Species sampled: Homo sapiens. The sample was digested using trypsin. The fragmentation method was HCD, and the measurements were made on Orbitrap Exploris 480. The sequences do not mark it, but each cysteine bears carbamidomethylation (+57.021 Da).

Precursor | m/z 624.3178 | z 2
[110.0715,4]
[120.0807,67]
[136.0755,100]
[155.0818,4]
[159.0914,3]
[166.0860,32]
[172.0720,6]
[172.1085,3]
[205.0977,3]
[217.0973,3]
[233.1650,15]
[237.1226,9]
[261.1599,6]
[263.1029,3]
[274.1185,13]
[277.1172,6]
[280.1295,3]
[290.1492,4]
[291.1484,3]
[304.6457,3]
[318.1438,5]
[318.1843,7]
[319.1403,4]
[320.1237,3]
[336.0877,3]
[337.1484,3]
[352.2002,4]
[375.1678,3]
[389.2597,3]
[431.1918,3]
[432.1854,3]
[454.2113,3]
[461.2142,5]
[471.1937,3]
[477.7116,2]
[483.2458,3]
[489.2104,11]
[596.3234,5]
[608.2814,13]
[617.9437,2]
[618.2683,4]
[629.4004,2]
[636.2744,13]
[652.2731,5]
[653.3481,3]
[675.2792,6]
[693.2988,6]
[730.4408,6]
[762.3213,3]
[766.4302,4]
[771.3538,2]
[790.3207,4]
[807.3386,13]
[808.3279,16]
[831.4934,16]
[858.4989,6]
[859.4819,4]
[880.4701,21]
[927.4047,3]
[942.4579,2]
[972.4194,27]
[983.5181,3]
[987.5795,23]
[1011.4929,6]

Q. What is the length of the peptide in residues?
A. Number of residues: 12.

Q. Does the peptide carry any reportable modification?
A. No modifications to list.

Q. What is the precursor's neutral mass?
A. Result 1246.621 Da; calc: (m/z − 1.00728) × 2.

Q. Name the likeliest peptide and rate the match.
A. {"TLHMIGLGGMAF": 0.99}

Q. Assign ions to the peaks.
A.
110.0715 → immonium H
120.0807 → immonium F
166.0860 → y1
237.1226 → y2
352.2002 → b3
483.2458 → b4
596.3234 → b5
653.3481 → b6
766.4302 → b7
880.4701 → b9
983.5181 → a10
1011.4929 → b10

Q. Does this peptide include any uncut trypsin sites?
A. No missed cleavages.